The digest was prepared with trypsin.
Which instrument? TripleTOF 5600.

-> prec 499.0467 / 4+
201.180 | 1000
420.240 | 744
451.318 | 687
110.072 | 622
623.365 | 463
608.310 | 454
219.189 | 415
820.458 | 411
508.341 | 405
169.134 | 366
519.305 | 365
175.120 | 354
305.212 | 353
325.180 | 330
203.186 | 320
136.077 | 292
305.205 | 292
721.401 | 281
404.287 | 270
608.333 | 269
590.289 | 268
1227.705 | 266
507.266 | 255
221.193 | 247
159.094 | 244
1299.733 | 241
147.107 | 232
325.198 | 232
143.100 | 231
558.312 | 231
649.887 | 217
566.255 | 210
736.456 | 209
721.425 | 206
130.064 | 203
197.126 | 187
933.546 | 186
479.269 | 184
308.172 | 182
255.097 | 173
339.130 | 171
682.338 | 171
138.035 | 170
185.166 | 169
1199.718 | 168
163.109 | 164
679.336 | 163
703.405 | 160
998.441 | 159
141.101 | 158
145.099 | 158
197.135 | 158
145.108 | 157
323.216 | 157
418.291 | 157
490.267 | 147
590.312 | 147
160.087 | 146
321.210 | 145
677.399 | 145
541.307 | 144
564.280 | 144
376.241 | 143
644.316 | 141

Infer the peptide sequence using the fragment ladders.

The uncharged mass of the precursor at m/z 499.0467 (4+) is 1992.158 Da.

The y-ion series, read from the C-terminus, with a start of 19.018 (water plus a proton):
y1 451.318: +432.300 = K(+304.21)
y2 508.341: +57.023 = G
y3 623.365: +115.024 = tentatively D
y4 736.456: +113.091 = L/I
Last y ion to MH+: 1256.71 = an unresolved gap

b fragments, read from the N-terminus, starting with one proton (1.007):
b1 420.240: +419.233 = D with the terminal +304.21
b2 507.266: +87.026 = S
b3 608.310: +101.044 = T
b4 721.401: +113.091 = L/I
b5 820.458: +99.057 = V
b6 933.546: +113.088 = L/I

Given the precursor mass, the b ion at 933.546 and the y ion at 736.456 break bonds that are 324.17 apart: an unresolved gap

Partial sequence: [iTRAQ8plex]-DSTLVL<gap 324.17>L<gap 115.024>GK[iTRAQ8plex]. Read L as L or I.

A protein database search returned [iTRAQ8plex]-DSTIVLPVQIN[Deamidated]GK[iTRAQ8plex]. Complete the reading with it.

324.17: PVQ, 324.180 by calculation
115.024: N[Deamidated], 115.027 by calculation
Its calculated mass is 1992.172 Da, and the precursor gives 1992.158.

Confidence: confident, 99%
Peak labels: tag ion (305.212); b1 (420.240); y1 (451.318); a2 (479.269); b2 (507.266); y2 (508.341); b3-H2O (590.312); b3 (608.310); y3 (623.365); b4-H2O (703.405); b4 (721.401); y4 (736.456); b5 (820.458); b6 (933.546)